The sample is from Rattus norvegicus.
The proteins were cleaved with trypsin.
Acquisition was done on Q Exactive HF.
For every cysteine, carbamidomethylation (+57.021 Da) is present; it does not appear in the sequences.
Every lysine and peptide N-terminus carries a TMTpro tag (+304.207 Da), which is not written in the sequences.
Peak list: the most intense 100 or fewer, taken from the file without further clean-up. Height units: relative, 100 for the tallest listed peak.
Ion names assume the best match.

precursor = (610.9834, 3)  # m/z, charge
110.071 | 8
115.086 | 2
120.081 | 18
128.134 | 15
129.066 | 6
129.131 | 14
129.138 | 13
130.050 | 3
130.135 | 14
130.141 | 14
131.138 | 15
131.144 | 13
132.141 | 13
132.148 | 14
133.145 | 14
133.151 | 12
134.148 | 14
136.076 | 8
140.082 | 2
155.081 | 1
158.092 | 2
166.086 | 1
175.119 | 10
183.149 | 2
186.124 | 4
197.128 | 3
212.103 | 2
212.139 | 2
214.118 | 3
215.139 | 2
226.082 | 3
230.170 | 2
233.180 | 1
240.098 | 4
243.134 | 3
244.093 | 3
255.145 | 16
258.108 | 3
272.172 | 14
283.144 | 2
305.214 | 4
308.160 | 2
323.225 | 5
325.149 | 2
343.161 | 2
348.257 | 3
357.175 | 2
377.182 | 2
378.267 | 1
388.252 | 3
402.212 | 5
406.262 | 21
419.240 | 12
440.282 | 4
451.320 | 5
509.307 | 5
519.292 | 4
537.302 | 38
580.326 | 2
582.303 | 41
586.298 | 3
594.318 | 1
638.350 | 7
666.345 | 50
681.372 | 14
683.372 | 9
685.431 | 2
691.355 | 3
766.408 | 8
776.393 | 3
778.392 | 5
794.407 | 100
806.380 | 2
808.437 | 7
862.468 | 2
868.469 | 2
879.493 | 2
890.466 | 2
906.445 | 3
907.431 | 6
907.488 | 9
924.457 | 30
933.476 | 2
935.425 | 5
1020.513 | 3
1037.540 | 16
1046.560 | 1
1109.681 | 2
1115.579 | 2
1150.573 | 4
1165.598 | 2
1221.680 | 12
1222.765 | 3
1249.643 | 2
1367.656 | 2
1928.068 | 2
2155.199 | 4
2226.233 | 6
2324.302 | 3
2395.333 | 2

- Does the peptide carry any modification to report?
  None.

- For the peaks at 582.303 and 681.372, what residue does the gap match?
  Difference 99.069, in line with valine (V) (residue mass 99.068).

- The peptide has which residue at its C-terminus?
  Arginine, symbol R.

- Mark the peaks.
  120.081 immonium F, 128.134 tag reporter, 129.131 tag reporter, 129.138 tag reporter, 130.135 tag reporter, 130.141 tag reporter, 131.138 tag reporter, 131.144 tag reporter, 132.141 tag reporter, 132.148 tag reporter, 133.145 tag reporter, 133.151 tag reporter, 134.148 tag reporter, 136.076 immonium Y, 158.092 y1-NH3, 175.119 y1, 186.124 NV-CO internal, 214.118 NV internal, 215.139 LE-CO internal, 226.082 EN-H2O internal, 240.098 EQ-H2O internal, 243.134 LE internal, 244.093 EN internal, 255.145 y2-NH3, 258.108 EQ internal, 272.172 y2, 283.144 y4-NH3^2+, 305.214 whole tag, 325.149 ENV-H2O internal, 343.161 ENV internal, 357.175 LEN internal, 377.182 NVY internal, 378.267 a1, 402.212 y3-NH3, 406.262 b1, 419.240 y3, 509.307 a2, 519.292 b2-H2O, 537.302 b2, 582.303 y4, 638.350 a3, 666.345 b3, 681.372 y5, 766.408 a4, 776.393 b4-H2O, 778.392 y6-NH3, 794.407 b4, 879.493 a5, 890.466 b5-NH3, 906.445 y7-H2O, 907.431 y7-NH3, 907.488 b5, 924.457 y7, 1020.513 y8-NH3, 1037.540 y8, 1150.573 b7, 1165.598 y9, 1249.643 b8

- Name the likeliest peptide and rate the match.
  TMEQLENVYFPR
Match confidence: 99%

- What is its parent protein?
  Exocyst complex component 6 (Exoc6, O54923), residues 160 to 171.

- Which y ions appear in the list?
  y1, y2, y3, y4, y5, y7, y8 and y9.

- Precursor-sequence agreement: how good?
  By calculation the m/z is 610.9842, which means an error of -1.2 ppm.